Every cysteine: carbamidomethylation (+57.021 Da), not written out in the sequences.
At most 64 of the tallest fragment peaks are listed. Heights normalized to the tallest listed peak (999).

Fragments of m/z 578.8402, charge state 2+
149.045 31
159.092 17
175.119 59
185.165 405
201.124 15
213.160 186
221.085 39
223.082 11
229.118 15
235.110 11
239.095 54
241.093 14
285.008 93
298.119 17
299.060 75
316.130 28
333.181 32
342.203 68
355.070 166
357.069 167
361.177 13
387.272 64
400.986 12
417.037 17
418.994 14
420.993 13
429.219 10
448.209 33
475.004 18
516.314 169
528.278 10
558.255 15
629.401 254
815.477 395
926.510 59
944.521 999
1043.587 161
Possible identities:
* LVEWIELVR (0.50)
* IVEWIELVR (0.50)
The I/L forms fit the peaks equally well.
Marked peaks for the leading candidate:
159.092: imm W
175.119: y1
185.165: a2
201.124: internal VE-CO
213.160: b2
229.118: internal VE
298.119: internal EW-H2O
316.130: internal EW
342.203: b3
387.272: y3
516.314: y4
528.278: b4
558.255: internal EWIE
629.401: y5
815.477: y6
926.510: y7-H2O
944.521: y7
1043.587: y8

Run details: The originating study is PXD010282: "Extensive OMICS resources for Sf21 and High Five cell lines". Organisms in this study: Spodoptera frugiperda and Trichoplusia ni. The sample: strain: High Five; material: cells; extract: tryptic peptides, high pH reversed-phase prefractionated; method: MaxQuant Andromeda peak list, HCD FTMS. Peptides were generated by digestion with trypsin. Where isotope peaks gave a fragment's charge, it was converted to its singly charged m/z.